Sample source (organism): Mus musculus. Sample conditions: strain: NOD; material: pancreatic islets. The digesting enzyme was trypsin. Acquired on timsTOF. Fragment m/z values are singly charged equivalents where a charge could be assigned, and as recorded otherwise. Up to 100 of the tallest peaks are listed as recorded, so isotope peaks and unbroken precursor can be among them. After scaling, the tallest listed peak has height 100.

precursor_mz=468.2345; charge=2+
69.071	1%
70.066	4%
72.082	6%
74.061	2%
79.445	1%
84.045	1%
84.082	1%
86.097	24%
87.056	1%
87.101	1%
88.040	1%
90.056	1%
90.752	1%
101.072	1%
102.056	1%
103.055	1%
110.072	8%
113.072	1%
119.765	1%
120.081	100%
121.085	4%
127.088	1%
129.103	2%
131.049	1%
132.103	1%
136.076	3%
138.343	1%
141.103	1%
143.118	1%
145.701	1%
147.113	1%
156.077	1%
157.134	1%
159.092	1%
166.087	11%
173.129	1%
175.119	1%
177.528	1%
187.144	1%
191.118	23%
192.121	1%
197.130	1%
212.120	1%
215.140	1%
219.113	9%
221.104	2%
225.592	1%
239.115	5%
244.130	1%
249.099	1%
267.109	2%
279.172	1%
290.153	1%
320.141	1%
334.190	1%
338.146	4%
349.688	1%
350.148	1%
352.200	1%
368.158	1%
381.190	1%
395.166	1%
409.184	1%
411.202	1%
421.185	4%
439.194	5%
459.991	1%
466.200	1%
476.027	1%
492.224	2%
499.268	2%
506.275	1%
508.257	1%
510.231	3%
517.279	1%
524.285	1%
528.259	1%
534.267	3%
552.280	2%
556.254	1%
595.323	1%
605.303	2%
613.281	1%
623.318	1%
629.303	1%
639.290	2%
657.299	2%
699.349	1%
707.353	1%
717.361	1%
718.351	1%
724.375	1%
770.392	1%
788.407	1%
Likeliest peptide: FAAEHTIF
Conf.: 0.98
Modified residues: none; Chemical formula: C45H62N10O12; Mass error: -0.4 ppm; Intensity explained: 80%; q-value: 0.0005; Species: Mus musculus; Observed mass: 934.454 Da; Cleavage: one end was not made by the enzyme
Fragment annotation: [(74.061, "immonium T"), (84.045, "immonium E-H2O"), (86.097, "immonium L/I"), (87.101, "immonium L/I M+1"), (102.056, "immonium E"), (110.072, "immonium H"), (120.081, "immonium F"), (121.085, "immonium F M+1"), (166.087, "y1"), (187.144, "internal TI-CO"), (191.118, "a2"), (192.121, "a2 M+1"), (197.130, "internal TI-H2O"), (215.140, "internal TI"), (219.113, "b2"), (221.104, "internal HT-H2O"), (239.115, "internal HT"), (249.099, "internal EH-H2O"), (267.109, "internal EH"), (279.172, "y2"), (290.153, "b3"), (334.190, "internal HTI-H2O"), (338.146, "internal AEH"), (350.148, "internal EHT-H2O"), (352.200, "internal HTI"), (368.158, "internal EHT"), (409.184, "internal AAEH"), (439.194, "internal AEHT"), (499.268, "y4-H2O"), (517.279, "y4"), (528.259, "a5"), (556.254, "b5"), (629.303, "a6"), (639.290, "b6-H2O"), (657.299, "b6"), (699.349, "y6-H2O"), (717.361, "y6"), (770.392, "b7")]